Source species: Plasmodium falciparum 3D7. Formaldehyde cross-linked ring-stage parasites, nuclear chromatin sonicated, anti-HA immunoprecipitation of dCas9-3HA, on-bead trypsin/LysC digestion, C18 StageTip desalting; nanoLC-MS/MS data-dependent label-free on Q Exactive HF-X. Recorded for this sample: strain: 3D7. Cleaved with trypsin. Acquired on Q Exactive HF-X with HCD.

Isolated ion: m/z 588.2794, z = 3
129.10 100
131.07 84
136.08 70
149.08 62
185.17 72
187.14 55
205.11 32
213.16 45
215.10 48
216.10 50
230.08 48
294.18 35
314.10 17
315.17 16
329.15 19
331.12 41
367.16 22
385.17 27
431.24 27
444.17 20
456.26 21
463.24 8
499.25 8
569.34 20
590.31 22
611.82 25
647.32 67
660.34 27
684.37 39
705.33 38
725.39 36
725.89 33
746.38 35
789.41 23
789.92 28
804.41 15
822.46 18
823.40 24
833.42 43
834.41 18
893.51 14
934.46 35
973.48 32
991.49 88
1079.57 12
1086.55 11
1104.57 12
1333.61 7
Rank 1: TNDVDNIGTSVSEHFK
Certainty: confident
Also possible: none found
Modified residues: none
Formula: C74H115N21O29
Theoretical neutral mass: 1761.8170 Da
Mass error: -0.3 ppm
Matched intensity: 38%
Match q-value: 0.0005
Protein: Rhoptry protein, putative (PF3D7_0721400, Q8IBN7)
Location: 60-75
Species: Plasmodium falciparum
Annotation:
y2: 294.18
y3: 431.24
y5: 647.32
y6: 746.38
y7: 833.42
y8: 934.46
y9: 991.49
y10: 1104.57
b2: 216.10
b3: 331.12
y1-H2O: 129.10
y9-H2O: 973.48
y10-H2O: 1086.55
b3-NH3: 314.10
internal-NDV: 329.15
internal-NDVD: 444.17